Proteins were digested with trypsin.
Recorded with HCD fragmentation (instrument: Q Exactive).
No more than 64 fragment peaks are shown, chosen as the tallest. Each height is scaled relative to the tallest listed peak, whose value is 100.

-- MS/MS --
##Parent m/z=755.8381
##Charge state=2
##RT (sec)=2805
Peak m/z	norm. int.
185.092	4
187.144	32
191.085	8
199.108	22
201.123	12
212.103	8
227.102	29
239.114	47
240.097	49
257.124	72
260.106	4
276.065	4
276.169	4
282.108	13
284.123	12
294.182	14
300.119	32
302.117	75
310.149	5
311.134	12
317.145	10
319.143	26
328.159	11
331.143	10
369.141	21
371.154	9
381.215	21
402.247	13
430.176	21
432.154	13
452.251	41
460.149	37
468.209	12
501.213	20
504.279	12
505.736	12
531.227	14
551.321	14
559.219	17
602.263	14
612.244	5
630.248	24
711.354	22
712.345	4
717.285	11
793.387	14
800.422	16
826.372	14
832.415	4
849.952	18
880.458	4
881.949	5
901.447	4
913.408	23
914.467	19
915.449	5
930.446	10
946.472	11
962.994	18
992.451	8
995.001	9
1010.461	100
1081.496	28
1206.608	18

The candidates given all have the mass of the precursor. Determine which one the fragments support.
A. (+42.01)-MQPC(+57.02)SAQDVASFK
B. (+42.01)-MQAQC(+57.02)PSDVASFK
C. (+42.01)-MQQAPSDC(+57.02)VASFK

Best fit: C
Counting the matched b and y ions gives 5 for A, 8 for B and 13 for C.

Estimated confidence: 0.99
Peaks accounted for: y2-H2O+ 276.169, PSD-H2O internal 282.108, y2+ 294.182, PSD internal 300.119, b2+ 302.117, QQA internal 328.159, C(+57.02)VA internal 331.143, APSD internal 371.154, y3+ 381.215, b3+ 430.176, y4+ 452.251, PSDC(+57.02) internal 460.149, b4+ 501.213, y9++ 505.736, y5+ 551.321, PSDC(+57.02)V internal 559.219, y6+ 711.354, y7+ 826.372, y8+ 913.408, y9-H2O+ 992.451, y9+ 1010.461, y10+ 1081.496